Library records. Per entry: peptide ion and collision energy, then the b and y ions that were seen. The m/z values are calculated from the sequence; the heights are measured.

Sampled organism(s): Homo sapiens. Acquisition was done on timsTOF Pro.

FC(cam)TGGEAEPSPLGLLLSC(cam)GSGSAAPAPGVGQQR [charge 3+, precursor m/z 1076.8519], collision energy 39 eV
303.178	19	y_2
371.204	31	y_7^2
431.236	12	y_3
455.249	66	y_9^2
488.258	50	y_4
490.767	49	y_10^2
523.197	11	b_5
526.286	42	y_11^2
569.802	5	y_12^2
587.326	29	y_5
598.313	24	y_13^2
641.829	29	y_14^2
644.347	6	y_6
652.240	29	b_6
723.277	46	b_7
741.400	72	y_7
793.871	32	y_17^2
850.413	29	y_18^2
852.319	50	b_8
906.955	33	y_19^2
909.490	100	y_9
980.527	21	y_10
992.007	27	y_21^2
1036.404	11	b_10
1051.564	5	y_11
1097.076	23	y_23^2
1138.596	18	y_12
1140.592	11	y_24^2
1189.118	36	y_25^2
1195.618	13	y_13
1246.541	16	b_12
1289.158	7	y_27^2
1339.671	11	y_15

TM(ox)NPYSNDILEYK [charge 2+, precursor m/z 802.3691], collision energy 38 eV
249.090	96	b_2
310.176	100	y_2
363.133	93	b_3
439.219	97	y_3
552.303	76	y_4
623.249	71	b_5
665.387	34	y_5
780.414	54	y_6
894.457	38	y_7
939.351	59	b_8
981.489	37	y_8
1052.435	15	b_9
1144.552	32	y_9
1241.605	66	y_10
1355.648	18	y_11
1502.683	18	y_12

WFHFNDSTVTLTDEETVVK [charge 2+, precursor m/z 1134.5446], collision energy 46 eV
246.181	52	y_2
446.297	46	y_4
471.214	100	b_3
575.340	29	y_5
618.282	48	b_4
704.383	33	y_6
732.325	24	b_5
847.352	37	b_6
920.457	16	y_8
1033.541	18	y_9
1134.500	87	b_9
1134.589	47	y_10
1233.657	53	y_11
1235.548	27	b_10
1334.705	8	y_12
1348.632	46	b_11
1536.764	20	y_14

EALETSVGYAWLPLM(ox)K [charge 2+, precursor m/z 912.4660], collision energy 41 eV
294.148	8	y_2
314.171	19	b_3
443.214	19	b_4
504.285	100	y_4
544.261	24	b_5
617.369	22	y_5
631.293	17	b_6
730.362	24	b_7
787.383	18	b_8
803.448	6	y_6
874.486	14	y_7
950.447	13	b_9
1021.484	7	b_10
1037.549	8	y_8
1094.570	14	y_9
1193.639	18	y_10
1207.563	15	b_11
1280.671	7	y_11
1381.718	11	y_12
1417.700	3	b_13

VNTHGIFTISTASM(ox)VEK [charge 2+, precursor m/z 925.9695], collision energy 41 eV
276.155	50	y_2
452.225	42	b_4
509.247	38	b_5
609.291	33	y_5
622.331	100	b_6
769.399	34	b_7
868.408	30	y_8
870.447	31	b_8
981.492	56	y_9
983.531	18	b_9
1082.540	44	y_10
1229.608	8	y_11
1399.714	8	y_13

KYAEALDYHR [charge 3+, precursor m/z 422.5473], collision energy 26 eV
238.124	28	y_3^2
295.638	34	y_4^2
312.178	36	y_2
363.203	44	b_3
475.241	71	y_3
487.738	31	y_8^2
492.245	24	b_4
546.261	11	b_9^2
563.282	33	b_5
590.268	100	y_4
676.366	16	b_6
703.352	52	y_5
774.389	42	y_6
791.393	24	b_7
903.432	14	y_7
974.469	12	y_8

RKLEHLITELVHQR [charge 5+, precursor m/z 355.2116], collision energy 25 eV
199.647	54	b_3^2
285.203	24	b_2
303.178	54	y_2
332.698	83	b_5^2
389.240	30	b_6^2
391.219	18	y_6^2
398.287	17	b_3
440.236	100	y_3
527.330	23	b_4
539.305	71	y_4
652.389	45	y_5
664.389	40	b_5
777.473	5	b_6
781.432	23	y_6
882.479	5	y_7
890.557	10	b_7
995.563	16	y_8

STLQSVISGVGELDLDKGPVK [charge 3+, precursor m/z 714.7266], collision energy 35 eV
302.171	13	b_3
343.234	62	y_3
400.255	26	y_4
430.230	38	b_4
517.262	35	b_5
528.350	60	y_5
557.311	17	y_10^2
585.822	40	y_11^2
635.356	55	y_12^2
643.377	46	y_6
663.867	45	y_13^2
707.383	58	y_14^2
729.414	13	b_7
756.461	26	y_7
763.925	61	y_15^2
813.459	50	y_16^2
856.975	100	y_17^2
871.488	54	y_8
921.004	48	y_18^2
977.546	40	y_19^2
984.572	50	y_9
1029.557	32	b_11
1113.615	9	y_10
1170.636	15	y_11
1326.726	20	y_13
1413.758	40	y_14